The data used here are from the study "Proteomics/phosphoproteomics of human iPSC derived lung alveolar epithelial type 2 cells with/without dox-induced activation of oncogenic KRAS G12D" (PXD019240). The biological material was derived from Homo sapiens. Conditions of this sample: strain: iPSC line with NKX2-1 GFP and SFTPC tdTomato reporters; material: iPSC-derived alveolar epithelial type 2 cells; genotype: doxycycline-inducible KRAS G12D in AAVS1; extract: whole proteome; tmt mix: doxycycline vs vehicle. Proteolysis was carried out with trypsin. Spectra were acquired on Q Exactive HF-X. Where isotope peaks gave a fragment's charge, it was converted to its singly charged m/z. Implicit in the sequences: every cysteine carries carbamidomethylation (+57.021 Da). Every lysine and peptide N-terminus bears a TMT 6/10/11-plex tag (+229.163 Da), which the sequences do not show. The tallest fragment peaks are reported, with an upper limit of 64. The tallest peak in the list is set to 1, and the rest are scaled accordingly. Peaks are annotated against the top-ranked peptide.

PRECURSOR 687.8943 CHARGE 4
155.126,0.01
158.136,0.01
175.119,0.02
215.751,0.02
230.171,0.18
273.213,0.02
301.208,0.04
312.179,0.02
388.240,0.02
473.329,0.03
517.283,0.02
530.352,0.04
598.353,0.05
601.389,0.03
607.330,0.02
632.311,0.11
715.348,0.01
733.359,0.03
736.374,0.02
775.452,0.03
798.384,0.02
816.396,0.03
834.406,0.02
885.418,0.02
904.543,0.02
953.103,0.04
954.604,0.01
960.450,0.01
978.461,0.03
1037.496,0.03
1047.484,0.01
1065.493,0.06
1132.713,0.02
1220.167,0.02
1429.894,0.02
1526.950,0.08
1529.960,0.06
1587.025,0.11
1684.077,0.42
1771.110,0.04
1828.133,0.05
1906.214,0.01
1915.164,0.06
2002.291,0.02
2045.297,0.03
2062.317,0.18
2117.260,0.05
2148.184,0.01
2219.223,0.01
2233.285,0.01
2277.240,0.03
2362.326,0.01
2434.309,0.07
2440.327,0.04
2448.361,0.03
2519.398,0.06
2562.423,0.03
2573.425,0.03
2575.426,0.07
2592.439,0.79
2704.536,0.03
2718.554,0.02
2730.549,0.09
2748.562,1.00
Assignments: 473.33 y2 | 530.35 y3 | 601.39 y4 | 775.45 y6 | 1132.71 y7 | 1587.03 y9 | 1684.08 y10 | 1771.11 y11 | 1828.13 y12 | 1915.16 y13 | 2117.26 y15 | 2448.36 y18 | 301.21 b1 | 388.24 b2 | 517.28 b3 | 632.31 b4 | 733.36 b5 | 834.41 b6 | 978.46 b8 | 1065.49 b9 | 2148.18 b15 | 2219.22 b16 | 715.35 b5-H2O | 816.40 b6-H2O | 960.45 b8-H2O | 1047.48 b9-H2O | 273.21 a1 | 1037.50 a9 | 2748.56 p | 230.17 whole tag
Sequence: ASEDTTSGSPPKKSSAGPK
Match confidence: near certain
Not ruled out: none
PTMs: only the fixed ones | Formula: C107[13C]16H206N26[15N]4O39 | Monoisotopic mass: 2747.5477 Da | Precursor error: +0.2 ppm | Cleavages seen: 15 of 18 | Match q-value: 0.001 | Stretches of unproven order: P11-K12, P18-K19